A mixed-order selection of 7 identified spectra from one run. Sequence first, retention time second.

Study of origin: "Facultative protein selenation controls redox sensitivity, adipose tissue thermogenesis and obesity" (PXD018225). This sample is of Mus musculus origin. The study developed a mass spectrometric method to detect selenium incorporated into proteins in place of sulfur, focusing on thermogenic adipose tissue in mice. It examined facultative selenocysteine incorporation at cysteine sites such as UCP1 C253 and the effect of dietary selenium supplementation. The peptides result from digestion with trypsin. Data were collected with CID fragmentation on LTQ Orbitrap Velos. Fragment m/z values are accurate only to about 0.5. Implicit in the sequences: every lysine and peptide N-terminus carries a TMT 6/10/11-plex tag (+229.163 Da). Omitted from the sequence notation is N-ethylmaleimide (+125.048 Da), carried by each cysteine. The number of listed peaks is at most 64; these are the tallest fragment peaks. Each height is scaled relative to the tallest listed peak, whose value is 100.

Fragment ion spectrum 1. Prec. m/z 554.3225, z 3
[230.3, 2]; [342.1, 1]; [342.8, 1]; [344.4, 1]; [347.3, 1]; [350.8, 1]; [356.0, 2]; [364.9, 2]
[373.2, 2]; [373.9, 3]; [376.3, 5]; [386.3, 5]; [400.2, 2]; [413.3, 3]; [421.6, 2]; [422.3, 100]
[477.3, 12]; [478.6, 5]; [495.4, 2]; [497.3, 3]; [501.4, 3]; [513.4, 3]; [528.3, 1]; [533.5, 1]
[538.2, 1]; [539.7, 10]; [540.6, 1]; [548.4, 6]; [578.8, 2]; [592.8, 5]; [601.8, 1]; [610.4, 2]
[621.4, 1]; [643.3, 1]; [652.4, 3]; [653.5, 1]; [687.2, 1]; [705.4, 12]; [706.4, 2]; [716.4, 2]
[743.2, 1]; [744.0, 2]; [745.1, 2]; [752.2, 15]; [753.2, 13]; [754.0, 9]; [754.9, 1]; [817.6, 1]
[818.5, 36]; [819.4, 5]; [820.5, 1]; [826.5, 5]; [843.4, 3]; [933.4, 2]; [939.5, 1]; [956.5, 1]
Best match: RQLTDLCTK
Match confidence: 99%
Interpreted peaks:
[230.3, 2] unassigned; [342.1, 1] unassigned; [342.8, 1] unassigned; [344.4, 1] unassigned; [347.3, 1] unassigned; [350.8, 1] unassigned; [356.0, 2] unassigned; [364.9, 2] unassigned
[373.2, 2] unassigned; [373.9, 3] unassigned; [376.3, 5] y(1); [386.3, 5] b(1); [400.2, 2] unassigned; [413.3, 3] b(5)-H2O++; [421.6, 2] unassigned; [422.3, 100] b(5)++
[477.3, 12] y(2); [478.6, 5] unassigned; [495.4, 2] unassigned; [497.3, 3] b(2)-NH3; [501.4, 3] unassigned; [513.4, 3] unassigned; [528.3, 1] unassigned; [533.5, 1] unassigned
[538.2, 1] unassigned; [539.7, 10] unassigned; [540.6, 1] unassigned; [548.4, 6] precursor-H2O+++; [578.8, 2] unassigned; [592.8, 5] b(7)++; [601.8, 1] unassigned; [610.4, 2] b(3)-NH3
[621.4, 1] unassigned; [643.3, 1] unassigned; [652.4, 3] unassigned; [653.5, 1] unassigned; [687.2, 1] unassigned; [705.4, 12] y(3); [706.4, 2] y(3) 13C; [716.4, 2] unassigned
[743.2, 1] unassigned; [744.0, 2] unassigned; [745.1, 2] unassigned; [752.2, 15] unassigned; [753.2, 13] unassigned; [754.0, 9] unassigned; [754.9, 1] unassigned; [817.6, 1] unassigned
[818.5, 36] y(4); [819.4, 5] y(4) 13C; [820.5, 1] unassigned; [826.5, 5] b(5)-NH3; [843.4, 3] b(5); [933.4, 2] unassigned; [939.5, 1] unassigned; [956.5, 1] unassigned
Eluted at 30.2 min

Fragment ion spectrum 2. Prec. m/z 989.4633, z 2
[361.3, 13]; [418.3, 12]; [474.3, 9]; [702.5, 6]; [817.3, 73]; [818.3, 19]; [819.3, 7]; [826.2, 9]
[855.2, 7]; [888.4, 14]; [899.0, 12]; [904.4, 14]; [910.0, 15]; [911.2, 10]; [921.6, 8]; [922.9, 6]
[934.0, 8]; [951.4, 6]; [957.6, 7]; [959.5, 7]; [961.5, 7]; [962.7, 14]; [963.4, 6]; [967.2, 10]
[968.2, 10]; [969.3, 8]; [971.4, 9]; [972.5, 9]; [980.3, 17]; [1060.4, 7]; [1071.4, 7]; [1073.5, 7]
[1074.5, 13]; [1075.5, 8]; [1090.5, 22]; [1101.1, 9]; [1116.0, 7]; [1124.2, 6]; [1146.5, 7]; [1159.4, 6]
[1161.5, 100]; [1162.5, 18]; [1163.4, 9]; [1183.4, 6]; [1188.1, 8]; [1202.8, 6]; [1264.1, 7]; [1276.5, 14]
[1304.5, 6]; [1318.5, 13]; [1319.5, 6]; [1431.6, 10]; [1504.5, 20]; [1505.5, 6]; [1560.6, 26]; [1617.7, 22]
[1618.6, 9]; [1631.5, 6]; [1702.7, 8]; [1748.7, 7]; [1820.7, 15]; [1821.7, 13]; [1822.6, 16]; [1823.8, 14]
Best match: MLCDSWCIEAATR
Match confidence: 99%
Interpreted peaks:
[361.3, 13] b(1); [418.3, 12] y(4); [474.3, 9] b(2); [702.5, 6] b(3); [817.3, 73] b(4); [818.3, 19] b(4) 13C; [819.3, 7] unassigned; [826.2, 9] unassigned
[855.2, 7] unassigned; [888.4, 14] y(7); [899.0, 12] unassigned; [904.4, 14] b(5); [910.0, 15] unassigned; [911.2, 10] unassigned; [921.6, 8] unassigned; [922.9, 6] unassigned
[934.0, 8] unassigned; [951.4, 6] unassigned; [957.6, 7] unassigned; [959.5, 7] unassigned; [961.5, 7] unassigned; [962.7, 14] unassigned; [963.4, 6] unassigned; [967.2, 10] unassigned
[968.2, 10] unassigned; [969.3, 8] unassigned; [971.4, 9] unassigned; [972.5, 9] unassigned; [980.3, 17] precursor-H2O++; [1060.4, 7] unassigned; [1071.4, 7] unassigned; [1073.5, 7] b(6)-NH3
[1074.5, 13] y(8); [1075.5, 8] y(8) 13C; [1090.5, 22] b(6); [1101.1, 9] unassigned; [1116.0, 7] unassigned; [1124.2, 6] unassigned; [1146.5, 7] unassigned; [1159.4, 6] unassigned
[1161.5, 100] y(9); [1162.5, 18] y(9) 13C; [1163.4, 9] unassigned; [1183.4, 6] unassigned; [1188.1, 8] unassigned; [1202.8, 6] unassigned; [1264.1, 7] unassigned; [1276.5, 14] y(10)
[1304.5, 6] unassigned; [1318.5, 13] b(7); [1319.5, 6] b(7) 13C; [1431.6, 10] b(8); [1504.5, 20] y(11); [1505.5, 6] y(11) 13C; [1560.6, 26] b(9); [1617.7, 22] y(12)
[1618.6, 9] y(12) 13C; [1631.5, 6] unassigned; [1702.7, 8] b(11); [1748.7, 7] unassigned; [1820.7, 15] unassigned; [1821.7, 13] unassigned; [1822.6, 16] unassigned; [1823.8, 14] unassigned
Eluted at 134.6 min

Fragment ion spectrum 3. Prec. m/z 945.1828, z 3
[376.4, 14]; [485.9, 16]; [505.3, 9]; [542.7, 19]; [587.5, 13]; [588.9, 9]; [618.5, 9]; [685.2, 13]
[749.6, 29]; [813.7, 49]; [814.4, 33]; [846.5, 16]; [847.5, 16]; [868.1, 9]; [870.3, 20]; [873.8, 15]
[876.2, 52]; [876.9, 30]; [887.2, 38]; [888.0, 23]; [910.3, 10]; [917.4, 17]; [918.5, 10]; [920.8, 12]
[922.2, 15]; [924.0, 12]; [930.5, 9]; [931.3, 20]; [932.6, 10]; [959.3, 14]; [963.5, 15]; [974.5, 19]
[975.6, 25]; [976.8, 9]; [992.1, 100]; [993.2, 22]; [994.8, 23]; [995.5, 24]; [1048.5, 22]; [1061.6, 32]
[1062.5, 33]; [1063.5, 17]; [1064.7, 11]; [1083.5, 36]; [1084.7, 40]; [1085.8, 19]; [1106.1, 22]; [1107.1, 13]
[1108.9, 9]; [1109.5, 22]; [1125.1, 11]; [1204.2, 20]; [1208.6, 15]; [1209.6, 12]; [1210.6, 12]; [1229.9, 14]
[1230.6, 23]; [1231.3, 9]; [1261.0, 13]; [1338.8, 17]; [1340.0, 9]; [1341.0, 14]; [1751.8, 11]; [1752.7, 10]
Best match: KPQASLPGMEQFSGACLEK
Match confidence: 99%
Interpreted peaks:
[376.4, 14] y(1); [485.9, 16] b(5)++; [505.3, 9] y(2); [542.7, 19] b(6)++; [587.5, 13] b(1); [588.9, 9] unassigned; [618.5, 9] y(3); [685.2, 13] b(9)++
[749.6, 29] b(10)++; [813.7, 49] b(11)++; [814.4, 33] unassigned; [846.5, 16] y(4); [847.5, 16] unassigned; [868.1, 9] unassigned; [870.3, 20] unassigned; [873.8, 15] unassigned
[876.2, 52] y(13)++; [876.9, 30] unassigned; [887.2, 38] b(12)++; [888.0, 23] unassigned; [910.3, 10] unassigned; [917.4, 17] y(5); [918.5, 10] y(5) 13C; [920.8, 12] unassigned
[922.2, 15] unassigned; [924.0, 12] unassigned; [930.5, 9] b(13)++; [931.3, 20] unassigned; [932.6, 10] unassigned; [959.3, 14] b(14)++; [963.5, 15] unassigned; [974.5, 19] y(6)
[975.6, 25] unassigned; [976.8, 9] unassigned; [992.1, 100] unassigned; [993.2, 22] unassigned; [994.8, 23] b(15)++; [995.5, 24] unassigned; [1048.5, 22] unassigned; [1061.6, 32] y(7)
[1062.5, 33] unassigned; [1063.5, 17] unassigned; [1064.7, 11] unassigned; [1083.5, 36] b(6); [1084.7, 40] unassigned; [1085.8, 19] unassigned; [1106.1, 22] unassigned; [1107.1, 13] unassigned
[1108.9, 9] b(16)++; [1109.5, 22] unassigned; [1125.1, 11] unassigned; [1204.2, 20] unassigned; [1208.6, 15] y(8); [1209.6, 12] y(8) 13C; [1210.6, 12] unassigned; [1229.9, 14] b(18)++
[1230.6, 23] unassigned; [1231.3, 9] unassigned; [1261.0, 13] unassigned; [1338.8, 17] unassigned; [1340.0, 9] unassigned; [1341.0, 14] unassigned; [1751.8, 11] unassigned; [1752.7, 10] unassigned
Eluted at 74.3 min

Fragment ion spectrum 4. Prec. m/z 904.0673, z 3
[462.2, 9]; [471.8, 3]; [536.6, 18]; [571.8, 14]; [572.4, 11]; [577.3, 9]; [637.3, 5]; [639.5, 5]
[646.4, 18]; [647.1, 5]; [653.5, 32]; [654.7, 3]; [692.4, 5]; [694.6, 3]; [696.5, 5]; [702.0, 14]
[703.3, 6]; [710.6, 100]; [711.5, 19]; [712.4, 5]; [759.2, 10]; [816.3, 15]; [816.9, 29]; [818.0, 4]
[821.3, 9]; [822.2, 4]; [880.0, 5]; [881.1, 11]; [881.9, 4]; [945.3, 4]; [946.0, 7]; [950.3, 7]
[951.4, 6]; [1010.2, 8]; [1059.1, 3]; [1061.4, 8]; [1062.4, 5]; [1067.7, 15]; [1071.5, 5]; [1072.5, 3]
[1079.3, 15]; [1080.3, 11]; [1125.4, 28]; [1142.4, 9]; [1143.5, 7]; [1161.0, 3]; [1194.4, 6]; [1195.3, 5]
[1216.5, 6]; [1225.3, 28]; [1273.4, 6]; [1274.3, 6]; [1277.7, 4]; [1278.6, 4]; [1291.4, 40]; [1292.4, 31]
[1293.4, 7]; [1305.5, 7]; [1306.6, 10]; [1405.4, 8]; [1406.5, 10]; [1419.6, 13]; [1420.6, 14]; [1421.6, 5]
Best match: RASVCAEAYNPDEEEDDAESR
Match confidence: 99%
Interpreted peaks:
[462.2, 9] y(4); [471.8, 3] b(6)++; [536.6, 18] b(7)++; [571.8, 14] b(8)++; [572.4, 11] unassigned; [577.3, 9] y(5); [637.3, 5] unassigned; [639.5, 5] unassigned
[646.4, 18] y(11)++; [647.1, 5] unassigned; [653.5, 32] b(9)++; [654.7, 3] unassigned; [692.4, 5] y(6); [694.6, 3] unassigned; [696.5, 5] unassigned; [702.0, 14] unassigned
[703.3, 6] y(12)++; [710.6, 100] b(10)++; [711.5, 19] unassigned; [712.4, 5] unassigned; [759.2, 10] b(11)++; [816.3, 15] b(12)++; [816.9, 29] unassigned; [818.0, 4] unassigned
[821.3, 9] y(7); [822.2, 4] y(7) 13C; [880.0, 5] unassigned; [881.1, 11] b(13)++; [881.9, 4] unassigned; [945.3, 4] b(14)++; [946.0, 7] unassigned; [950.3, 7] y(8)
[951.4, 6] unassigned; [1010.2, 8] unassigned; [1059.1, 3] unassigned; [1061.4, 8] y(9)-H2O; [1062.4, 5] unassigned; [1067.7, 15] b(16)++; [1071.5, 5] b(7); [1072.5, 3] b(7) 13C
[1079.3, 15] y(9); [1080.3, 11] y(9) 13C; [1125.4, 28] b(17)++; [1142.4, 9] b(8); [1143.5, 7] b(8) 13C; [1161.0, 3] unassigned; [1194.4, 6] y(10); [1195.3, 5] y(10) 13C
[1216.5, 6] unassigned; [1225.3, 28] b(19)++; [1273.4, 6] unassigned; [1274.3, 6] unassigned; [1277.7, 4] unassigned; [1278.6, 4] unassigned; [1291.4, 40] y(11); [1292.4, 31] y(11) 13C
[1293.4, 7] unassigned; [1305.5, 7] b(9); [1306.6, 10] unassigned; [1405.4, 8] y(12); [1406.5, 10] unassigned; [1419.6, 13] b(10); [1420.6, 14] b(10) 13C; [1421.6, 5] unassigned
Eluted at 21.6 min

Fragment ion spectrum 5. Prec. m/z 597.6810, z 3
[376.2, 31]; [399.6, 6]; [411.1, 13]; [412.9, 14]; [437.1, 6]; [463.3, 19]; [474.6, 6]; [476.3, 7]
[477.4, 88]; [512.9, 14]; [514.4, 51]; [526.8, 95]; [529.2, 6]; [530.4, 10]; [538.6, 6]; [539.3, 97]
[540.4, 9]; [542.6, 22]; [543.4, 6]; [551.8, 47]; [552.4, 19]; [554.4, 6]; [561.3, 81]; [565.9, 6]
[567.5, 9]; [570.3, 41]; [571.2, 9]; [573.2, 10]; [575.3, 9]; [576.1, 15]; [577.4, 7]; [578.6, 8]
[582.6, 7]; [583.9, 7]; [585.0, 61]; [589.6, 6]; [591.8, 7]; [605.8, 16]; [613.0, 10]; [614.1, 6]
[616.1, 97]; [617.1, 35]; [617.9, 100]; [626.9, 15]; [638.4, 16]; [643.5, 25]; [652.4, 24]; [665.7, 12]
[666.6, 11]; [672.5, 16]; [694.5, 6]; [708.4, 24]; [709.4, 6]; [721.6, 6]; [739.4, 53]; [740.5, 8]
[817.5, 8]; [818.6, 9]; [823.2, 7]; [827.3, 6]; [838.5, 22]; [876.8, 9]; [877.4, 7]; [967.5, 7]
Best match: LASHWEVSLYK
Match confidence: 99%
Interpreted peaks:
[376.2, 31] y(1); [399.6, 6] unassigned; [411.1, 13] unassigned; [412.9, 14] b(5)++; [437.1, 6] unassigned; [463.3, 19] unassigned; [474.6, 6] unassigned; [476.3, 7] unassigned
[477.4, 88] b(6)++; [512.9, 14] unassigned; [514.4, 51] unassigned; [526.8, 95] b(7)++; [529.2, 6] unassigned; [530.4, 10] unassigned; [538.6, 6] unassigned; [539.3, 97] y(2)
[540.4, 9] y(2) 13C; [542.6, 22] unassigned; [543.4, 6] unassigned; [551.8, 47] unassigned; [552.4, 19] unassigned; [554.4, 6] unassigned; [561.3, 81] b(8)-H2O++; [565.9, 6] unassigned
[567.5, 9] unassigned; [570.3, 41] b(8)++; [571.2, 9] unassigned; [573.2, 10] unassigned; [575.3, 9] unassigned; [576.1, 15] unassigned; [577.4, 7] y(7)++; [578.6, 8] unassigned
[582.6, 7] unassigned; [583.9, 7] unassigned; [585.0, 61] unassigned; [589.6, 6] unassigned; [591.8, 7] unassigned; [605.8, 16] unassigned; [613.0, 10] unassigned; [614.1, 6] unassigned
[616.1, 97] unassigned; [617.1, 35] unassigned; [617.9, 100] b(9)-H2O++; [626.9, 15] b(9)++; [638.4, 16] b(4); [643.5, 25] unassigned; [652.4, 24] y(3); [665.7, 12] unassigned
[666.6, 11] unassigned; [672.5, 16] unassigned; [694.5, 6] unassigned; [708.4, 24] b(10)++; [709.4, 6] unassigned; [721.6, 6] unassigned; [739.4, 53] y(4); [740.5, 8] y(4) 13C
[817.5, 8] unassigned; [818.6, 9] unassigned; [823.2, 7] unassigned; [827.3, 6] unassigned; [838.5, 22] y(5); [876.8, 9] unassigned; [877.4, 7] unassigned; [967.5, 7] y(6)
Eluted at 49.9 min

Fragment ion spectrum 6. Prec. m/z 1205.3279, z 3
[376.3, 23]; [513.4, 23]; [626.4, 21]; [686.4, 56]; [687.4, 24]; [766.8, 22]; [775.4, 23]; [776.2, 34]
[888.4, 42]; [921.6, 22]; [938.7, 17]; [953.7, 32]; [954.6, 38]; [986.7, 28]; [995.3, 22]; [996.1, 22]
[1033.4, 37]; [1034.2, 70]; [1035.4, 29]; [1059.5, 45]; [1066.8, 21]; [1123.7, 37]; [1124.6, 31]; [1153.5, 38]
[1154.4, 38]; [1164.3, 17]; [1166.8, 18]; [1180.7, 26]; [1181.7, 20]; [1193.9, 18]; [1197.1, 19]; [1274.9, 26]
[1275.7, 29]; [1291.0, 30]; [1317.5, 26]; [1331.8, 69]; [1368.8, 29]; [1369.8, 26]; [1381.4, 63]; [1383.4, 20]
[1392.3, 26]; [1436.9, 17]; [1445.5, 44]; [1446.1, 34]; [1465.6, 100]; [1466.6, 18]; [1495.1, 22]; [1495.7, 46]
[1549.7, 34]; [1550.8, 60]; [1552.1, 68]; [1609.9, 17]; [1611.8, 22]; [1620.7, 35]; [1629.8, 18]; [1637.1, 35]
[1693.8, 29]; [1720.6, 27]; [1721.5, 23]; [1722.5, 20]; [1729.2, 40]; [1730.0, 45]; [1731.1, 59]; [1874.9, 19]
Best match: ICDFSNASKPQTIQESTGGIVEVLHK
Match confidence: 99%
Interpreted peaks:
[376.3, 23] y(1); [513.4, 23] y(2); [626.4, 21] y(3); [686.4, 56] b(3); [687.4, 24] b(3) 13C; [766.8, 22] unassigned; [775.4, 23] b(9)++; [776.2, 34] unassigned
[888.4, 42] b(11)++; [921.6, 22] unassigned; [938.7, 17] b(12)++; [953.7, 32] y(6); [954.6, 38] unassigned; [986.7, 28] unassigned; [995.3, 22] b(13)++; [996.1, 22] unassigned
[1033.4, 37] y(17)++; [1034.2, 70] unassigned; [1035.4, 29] unassigned; [1059.5, 45] b(14)++; [1066.8, 21] y(7); [1123.7, 37] y(8); [1124.6, 31] y(8) 13C; [1153.5, 38] unassigned
[1154.4, 38] unassigned; [1164.3, 17] unassigned; [1166.8, 18] unassigned; [1180.7, 26] y(9); [1181.7, 20] y(9) 13C; [1193.9, 18] unassigned; [1197.1, 19] unassigned; [1274.9, 26] b(19)++
[1275.7, 29] unassigned; [1291.0, 30] y(20)++; [1317.5, 26] unassigned; [1331.8, 69] unassigned; [1368.8, 29] y(11); [1369.8, 26] y(11) 13C; [1381.4, 63] unassigned; [1383.4, 20] unassigned
[1392.3, 26] unassigned; [1436.9, 17] unassigned; [1445.5, 44] b(22)++; [1446.1, 34] unassigned; [1465.6, 100] unassigned; [1466.6, 18] unassigned; [1495.1, 22] b(23)++; [1495.7, 46] unassigned
[1549.7, 34] b(9); [1550.8, 60] unassigned; [1552.1, 68] unassigned; [1609.9, 17] unassigned; [1611.8, 22] unassigned; [1620.7, 35] unassigned; [1629.8, 18] b(10)-NH3; [1637.1, 35] unassigned
[1693.8, 29] unassigned; [1720.6, 27] unassigned; [1721.5, 23] unassigned; [1722.5, 20] unassigned; [1729.2, 40] unassigned; [1730.0, 45] unassigned; [1731.1, 59] unassigned; [1874.9, 19] unassigned
Eluted at 89.7 min

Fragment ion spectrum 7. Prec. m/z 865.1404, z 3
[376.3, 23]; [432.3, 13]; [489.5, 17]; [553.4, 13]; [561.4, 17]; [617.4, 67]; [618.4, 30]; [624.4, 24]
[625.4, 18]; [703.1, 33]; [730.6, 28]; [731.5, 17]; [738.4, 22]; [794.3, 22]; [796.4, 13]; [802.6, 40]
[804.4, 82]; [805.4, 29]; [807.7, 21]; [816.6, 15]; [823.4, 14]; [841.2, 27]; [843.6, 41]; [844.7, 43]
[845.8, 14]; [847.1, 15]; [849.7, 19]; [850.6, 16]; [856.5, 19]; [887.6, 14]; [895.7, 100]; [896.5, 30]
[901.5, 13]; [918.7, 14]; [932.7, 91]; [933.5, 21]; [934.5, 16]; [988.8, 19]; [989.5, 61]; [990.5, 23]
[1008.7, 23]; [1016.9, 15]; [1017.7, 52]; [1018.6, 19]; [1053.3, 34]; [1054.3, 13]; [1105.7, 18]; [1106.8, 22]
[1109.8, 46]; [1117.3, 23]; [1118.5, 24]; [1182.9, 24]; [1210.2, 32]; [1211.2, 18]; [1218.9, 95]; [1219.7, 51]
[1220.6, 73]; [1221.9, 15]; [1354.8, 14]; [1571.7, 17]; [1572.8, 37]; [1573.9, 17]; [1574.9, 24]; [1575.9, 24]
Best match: MAEQDNKEAQEMIGALK
Match confidence: 99%
Interpreted peaks:
[376.3, 23] y(1); [432.3, 13] b(2); [489.5, 17] y(2); [553.4, 13] unassigned; [561.4, 17] b(3); [617.4, 67] y(4); [618.4, 30] y(4) 13C; [624.4, 24] unassigned
[625.4, 18] unassigned; [703.1, 33] b(8)++; [730.6, 28] y(5); [731.5, 17] y(5) 13C; [738.4, 22] b(9)++; [794.3, 22] unassigned; [796.4, 13] unassigned; [802.6, 40] b(10)++
[804.4, 82] b(5); [805.4, 29] b(5) 13C; [807.7, 21] unassigned; [816.6, 15] unassigned; [823.4, 14] unassigned; [841.2, 27] unassigned; [843.6, 41] y(6)-H2O; [844.7, 43] unassigned
[845.8, 14] unassigned; [847.1, 15] unassigned; [849.7, 19] unassigned; [850.6, 16] unassigned; [856.5, 19] unassigned; [887.6, 14] unassigned; [895.7, 100] y(12)++; [896.5, 30] unassigned
[901.5, 13] b(6)-NH3; [918.7, 14] unassigned; [932.7, 91] b(12)++; [933.5, 21] unassigned; [934.5, 16] unassigned; [988.8, 19] b(13)++; [989.5, 61] unassigned; [990.5, 23] unassigned
[1008.7, 23] unassigned; [1016.9, 15] unassigned; [1017.7, 52] unassigned; [1018.6, 19] unassigned; [1053.3, 34] b(15)++; [1054.3, 13] unassigned; [1105.7, 18] unassigned; [1106.8, 22] unassigned
[1109.8, 46] b(16)++; [1117.3, 23] y(16)++; [1118.5, 24] y(8); [1182.9, 24] unassigned; [1210.2, 32] unassigned; [1211.2, 18] unassigned; [1218.9, 95] unassigned; [1219.7, 51] unassigned
[1220.6, 73] unassigned; [1221.9, 15] unassigned; [1354.8, 14] unassigned; [1571.7, 17] unassigned; [1572.8, 37] unassigned; [1573.9, 17] unassigned; [1574.9, 24] unassigned; [1575.9, 24] unassigned
Eluted at 52.2 min